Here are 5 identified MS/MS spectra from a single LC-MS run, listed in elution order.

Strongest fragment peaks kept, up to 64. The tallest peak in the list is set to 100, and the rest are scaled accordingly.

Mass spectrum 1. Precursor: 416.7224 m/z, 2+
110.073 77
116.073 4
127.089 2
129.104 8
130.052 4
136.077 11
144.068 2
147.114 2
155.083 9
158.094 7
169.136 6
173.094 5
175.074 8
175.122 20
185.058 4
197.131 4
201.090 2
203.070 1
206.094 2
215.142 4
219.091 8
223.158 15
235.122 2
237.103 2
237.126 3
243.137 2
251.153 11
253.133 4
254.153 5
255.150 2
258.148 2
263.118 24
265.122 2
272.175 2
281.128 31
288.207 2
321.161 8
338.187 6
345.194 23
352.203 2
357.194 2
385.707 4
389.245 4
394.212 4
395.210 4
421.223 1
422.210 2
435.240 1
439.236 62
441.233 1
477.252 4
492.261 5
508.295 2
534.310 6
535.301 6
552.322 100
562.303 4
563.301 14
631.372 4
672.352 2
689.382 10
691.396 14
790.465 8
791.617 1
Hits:
1) (+42.01)-THLTYR (firm)
Formula: C37H57N11O11
Share of listed intensity explained: 74%
Observed mass: 831.430 Da
Assigned peaks: y4 (552.322); imm(H) (110.073); y3 (439.236); b2 (281.128); b2-H2O (263.118); y5²⁺ (345.194); y1 (175.122); int(HL-CO) (223.158); imm(Y) (136.077); int(HL) (251.153); y5 (689.382); y2-NH3 (321.161); y1-NH3 (158.094); y2 (338.187); y4-H2O (534.310); a1 (116.073); b3 (394.212); b4-H2O (477.252); a2 (253.133); int(LT-H2O) (197.131); int(LT) (215.142); int(TY-CO) (237.126); int(TY) (265.122); y3-NH3 (422.210); int(HLT) (352.203); y5-NH3 (672.352); b1 (144.068); y3-H2O (421.223)

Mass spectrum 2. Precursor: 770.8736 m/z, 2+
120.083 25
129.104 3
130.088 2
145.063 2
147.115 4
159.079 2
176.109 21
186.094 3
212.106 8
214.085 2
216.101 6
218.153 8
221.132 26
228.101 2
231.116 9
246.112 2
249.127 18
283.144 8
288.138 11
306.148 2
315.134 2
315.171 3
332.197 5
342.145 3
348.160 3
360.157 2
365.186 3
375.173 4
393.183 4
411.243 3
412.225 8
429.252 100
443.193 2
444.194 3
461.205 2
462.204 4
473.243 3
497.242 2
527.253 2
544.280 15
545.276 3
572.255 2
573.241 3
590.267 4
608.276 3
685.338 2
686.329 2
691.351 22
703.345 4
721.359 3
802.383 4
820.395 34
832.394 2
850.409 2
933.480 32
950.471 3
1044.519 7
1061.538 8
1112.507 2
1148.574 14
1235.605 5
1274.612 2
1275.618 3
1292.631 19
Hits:
1) FTGSSQLEFDPNAK (firm)
Formula: C68H101N17O24
Share of listed intensity explained: 88%
Source protein: Stromelysin-1 (MMP3, P08254)
Observed mass: 1539.733 Da
Assigned peaks: y4 (429.252); y7 (820.395); y8 (933.480); a2 (221.132); imm(F) (120.083); y6 (691.351); y12 (1292.631); b2 (249.127); y5 (544.280); y10 (1148.574); b3-H2O (288.138); b2-H2O (231.116); int(PN) (212.106); y2 (218.153); y4-NH3 (412.225); y9 (1061.538); int(PNA) (283.144); y9-NH3 (1044.519); int(SQ) (216.101); y3 (332.197); y11 (1235.605); y7-H2O (802.383); b5-H2O (462.204); b7-H2O (703.345); b4-H2O (375.173); b4 (393.183); b6-H2O (590.267); y1 (147.115); y3-NH3 (315.171); y1-H2O (129.104); b7 (721.359); a4 (365.186); b6 (608.276); y4-H2O (411.243); y12-H2O isotope (1275.618); y5-NH3 (527.253); b10 (1112.507); int(TGS) (246.112); int(GS) (145.063); int(TGS-H2O) (228.101); int(TG) (159.079); b3 (306.148); int(GSSQ) (360.157); b8 (850.409); b8-H2O (832.394); y12-H2O (1274.612); y1-NH3 (130.088)

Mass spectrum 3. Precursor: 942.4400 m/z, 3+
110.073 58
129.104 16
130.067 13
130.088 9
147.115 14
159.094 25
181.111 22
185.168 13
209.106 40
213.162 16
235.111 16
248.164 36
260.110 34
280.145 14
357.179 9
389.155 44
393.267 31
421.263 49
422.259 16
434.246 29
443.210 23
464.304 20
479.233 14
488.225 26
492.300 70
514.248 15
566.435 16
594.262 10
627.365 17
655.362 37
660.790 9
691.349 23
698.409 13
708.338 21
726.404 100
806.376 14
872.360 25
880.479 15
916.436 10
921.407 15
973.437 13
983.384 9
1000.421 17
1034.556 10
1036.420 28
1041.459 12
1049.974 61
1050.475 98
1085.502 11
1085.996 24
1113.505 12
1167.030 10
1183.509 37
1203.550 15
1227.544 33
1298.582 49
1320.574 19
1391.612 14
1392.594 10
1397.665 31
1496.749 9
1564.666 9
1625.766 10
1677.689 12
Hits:
1) VLAHAYAPGPGIN(+0.98)GDAHFDDDEQWTK (good)
Formula: C126H177N33O42
Share of listed intensity explained: 65%
Source protein: Stromelysin-1 (MMP3, P08254)
Observed mass: 2824.298 Da
Assigned peaks: b7 (726.404); y19²⁺ (1050.475); b5 (492.300); imm(H) (110.073); b4 (421.263); y24-NH3²⁺ (1298.582); int(AH) (209.106); y9 (1183.509); b6 (655.362); y2 (248.164); a4 (393.267); y3 (434.246); imm(W) (159.094); y20²⁺ (1085.996); int(AHAY) (443.210); y5 (691.349); int(AH-CO) (181.111); a5 (464.304); y10 (1320.574); int(AY) (235.111); y1-H2O (129.104); b2 (213.162); b9 (880.479); y7 (921.407); int(AHA) (280.145); y11 (1391.612); y1 (147.115); y6 (806.376); a2 (185.168); a7 (698.409); y17²⁺ (973.437); y19-H2O²⁺ (1041.459); b11 (1034.556); y1-NH3 (130.088); y10²⁺ (660.790)

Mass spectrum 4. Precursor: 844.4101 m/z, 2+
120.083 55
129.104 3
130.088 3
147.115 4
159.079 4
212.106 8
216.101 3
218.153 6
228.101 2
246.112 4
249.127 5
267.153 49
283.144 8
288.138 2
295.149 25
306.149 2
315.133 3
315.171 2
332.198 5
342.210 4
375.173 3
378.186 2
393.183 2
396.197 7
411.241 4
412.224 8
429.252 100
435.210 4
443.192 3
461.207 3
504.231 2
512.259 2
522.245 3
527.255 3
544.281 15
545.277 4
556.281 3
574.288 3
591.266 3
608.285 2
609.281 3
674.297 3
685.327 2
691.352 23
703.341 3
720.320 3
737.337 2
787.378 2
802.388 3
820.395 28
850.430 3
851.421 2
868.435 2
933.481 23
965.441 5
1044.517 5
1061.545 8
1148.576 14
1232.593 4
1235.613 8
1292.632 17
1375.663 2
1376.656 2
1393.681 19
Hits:
1) FFTGSSQLEFDPNAK (firm)
Formula: C77H110N18O25
Share of listed intensity explained: 90%
Source protein: Stromelysin-1 (MMP3, P08254)
Observed mass: 1686.806 Da
Assigned peaks: y4 (429.252); imm(F) (120.083); a2 (267.153); y7 (820.395); b2 (295.149); y6 (691.352); y8 (933.481); y13 (1393.681); y12 (1292.632); y5 (544.281); y10 (1148.576); y4-NH3 (412.224); y9 (1061.545); y11 (1235.613); int(PNA) (283.144); int(PN) (212.106); b3 (396.197); y2 (218.153); y3 (332.198); int(FT) (249.127); y9-NH3 (1044.517); y1 (147.115); int(TGS) (246.112); y4-H2O (411.241); int(TG) (159.079); b4-H2O (435.210); b5-H2O (522.245); int(SQ) (216.101); y7-H2O (802.388); b6-H2O (609.281); b8-H2O (850.430); y5-NH3 (527.255); y1-NH3 (130.088); y1-H2O (129.104); int(TGS-H2O) (228.101); int(FTG-H2O) (288.138); b8 (868.435); int(FTGS) (393.183); b7-H2O (737.337); y13-NH3 (1376.656); b3-H2O (378.186); y3-NH3 (315.171); int(FTG) (306.149); y13-H2O (1375.663)

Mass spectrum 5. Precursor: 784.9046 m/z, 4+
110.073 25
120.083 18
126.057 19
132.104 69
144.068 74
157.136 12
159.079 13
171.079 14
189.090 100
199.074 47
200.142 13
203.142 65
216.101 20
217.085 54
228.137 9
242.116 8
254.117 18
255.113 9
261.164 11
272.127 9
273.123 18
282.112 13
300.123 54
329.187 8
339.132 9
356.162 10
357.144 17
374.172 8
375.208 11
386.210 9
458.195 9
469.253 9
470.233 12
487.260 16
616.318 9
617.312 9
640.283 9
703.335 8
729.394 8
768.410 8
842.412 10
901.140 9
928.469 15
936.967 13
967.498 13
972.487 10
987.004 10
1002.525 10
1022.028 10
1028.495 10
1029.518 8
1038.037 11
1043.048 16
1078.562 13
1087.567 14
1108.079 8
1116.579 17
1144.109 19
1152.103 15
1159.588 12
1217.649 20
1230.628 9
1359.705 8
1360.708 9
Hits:
1) DTTGTNLFLVAAHEIGHSLGLFHSANTEAL (good)
Formula: C139H214N38O45
Share of listed intensity explained: 64%
Source protein: Stromelysin-1 (MMP3, P08254)
Observed mass: 3135.589 Da
Assigned peaks: a2 (189.090); y1 (132.104); y2 (203.142); b3-H2O (300.123); b2 (217.085); b2-H2O (199.074); imm(H) (110.073); int(TN) (216.101); y23²⁺ (1217.649); y22²⁺ (1144.109); int(GTN) (273.123); imm(F) (120.083); b11-NH3 (1116.579); b4-H2O (357.144); y21²⁺ (1087.567); int(TG) (159.079); int(NL-CO) (200.142); y21-H2O²⁺ (1078.562); y11 (1159.588); int(LF) (261.164); int(NLF) (375.208); y20²⁺ (1038.037); y8 (842.412); int(GTNL) (386.210); int(GTN-H2O) (255.113); int(NL) (228.137); y13 isotope (1360.708); b5-H2O (458.195); b7 (703.335); int(TNL) (329.187); y13 (1359.705); y20-NH3²⁺ (1029.518); int(TGTN) (374.172)

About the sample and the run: Material from Homo sapiens was analysed. Fragment ions were generated by HCD.